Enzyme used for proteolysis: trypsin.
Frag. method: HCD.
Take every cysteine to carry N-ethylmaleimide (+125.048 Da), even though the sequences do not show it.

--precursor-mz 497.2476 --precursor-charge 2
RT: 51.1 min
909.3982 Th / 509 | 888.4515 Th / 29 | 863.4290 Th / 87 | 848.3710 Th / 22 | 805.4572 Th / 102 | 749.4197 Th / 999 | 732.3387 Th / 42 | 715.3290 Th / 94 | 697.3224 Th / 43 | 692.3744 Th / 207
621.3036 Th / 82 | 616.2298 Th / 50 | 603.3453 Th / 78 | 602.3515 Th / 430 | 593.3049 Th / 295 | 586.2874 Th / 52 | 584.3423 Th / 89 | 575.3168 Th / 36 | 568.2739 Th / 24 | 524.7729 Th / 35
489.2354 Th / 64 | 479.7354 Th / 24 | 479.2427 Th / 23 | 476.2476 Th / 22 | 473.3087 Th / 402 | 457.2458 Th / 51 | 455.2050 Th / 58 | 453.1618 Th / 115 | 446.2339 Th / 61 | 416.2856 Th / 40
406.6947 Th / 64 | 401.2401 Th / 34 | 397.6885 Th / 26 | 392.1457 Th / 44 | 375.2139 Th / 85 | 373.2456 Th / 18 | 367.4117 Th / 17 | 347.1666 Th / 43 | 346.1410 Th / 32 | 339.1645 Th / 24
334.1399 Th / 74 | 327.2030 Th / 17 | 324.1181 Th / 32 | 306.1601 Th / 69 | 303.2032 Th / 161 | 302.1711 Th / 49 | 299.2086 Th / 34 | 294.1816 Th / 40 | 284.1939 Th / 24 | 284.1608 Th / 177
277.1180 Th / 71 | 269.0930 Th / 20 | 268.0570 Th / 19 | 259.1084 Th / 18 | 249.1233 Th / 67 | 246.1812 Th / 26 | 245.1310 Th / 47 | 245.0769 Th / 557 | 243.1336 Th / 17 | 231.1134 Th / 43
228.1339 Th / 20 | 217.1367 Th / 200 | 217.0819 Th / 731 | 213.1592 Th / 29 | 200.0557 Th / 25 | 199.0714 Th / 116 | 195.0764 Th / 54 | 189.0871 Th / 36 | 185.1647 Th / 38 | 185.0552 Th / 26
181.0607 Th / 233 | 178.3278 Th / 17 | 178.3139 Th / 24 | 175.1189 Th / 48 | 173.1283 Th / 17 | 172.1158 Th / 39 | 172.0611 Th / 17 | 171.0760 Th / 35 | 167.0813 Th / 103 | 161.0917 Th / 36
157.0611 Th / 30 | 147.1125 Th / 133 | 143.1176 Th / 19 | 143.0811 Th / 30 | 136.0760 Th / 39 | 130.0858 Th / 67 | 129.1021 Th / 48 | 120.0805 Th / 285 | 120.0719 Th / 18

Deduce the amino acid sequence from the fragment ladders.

The precursor has m/z 497.2476 and charge 2+, which gives a neutral mass of 992.481 Da.

y ions in order from the C-terminus, measured from water plus a proton (19.018):
y1 147.1125: +128.0947 = K
y2 246.1812: +99.0687 = V
y3 303.2032: +57.0220 = G
y4 416.2856: +113.0824 = L/I
y5 473.3087: +57.0231 = G
y6 602.3515: +129.0428 = E
y7 749.4197: +147.0682 = F
Going from the last y ion to the whole peptide (MH+): 244.07 = a gap consistent with D + E, or M(+15.99) + P

The b series is read from the N-terminus and starts from a proton (1.007):
b2 245.0769: +244.0696 = a gap consistent with D + E, or M(+15.99) + P
b3 392.1457: +147.0688 = F

Result: [244.0696 Da]FEGLGVK, incomplete where a mass is shown. Any L could be I.

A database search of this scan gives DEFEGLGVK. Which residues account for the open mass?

244.0696 Da is DE, whose residues add up to 244.070.
Its calculated mass is 992.481 Da, and the precursor gives 992.481.

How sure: secure
Explained peaks: y1 at 147.11, y2 at 246.18, y3 at 303.20, y4 at 416.29, y5 at 473.31, y6 at 602.35, y7 at 749.42, y7²⁺ at 375.21, b2 at 245.08, b3 at 392.15, y1-H2O at 129.10, y1-NH3 at 130.09, y6-H2O at 584.34, a2 at 217.08, internal-GLG at 228.13, internal-EF-CO at 249.12, internal-EF-H2O at 259.11, internal-EF at 277.12, internal-GLGV at 327.20, internal-FEG at 334.14, immonium F at 120.08
Further peaks fit a co-eluting peptide: STLVFVGDR (2+, m/z 497.27): y1 at 175.12, b2 at 189.09, b3 at 302.17, y3 at 347.17, b4 at 401.24, y4 at 446.23, y5 at 593.30, y6 at 692.37, y7 at 805.46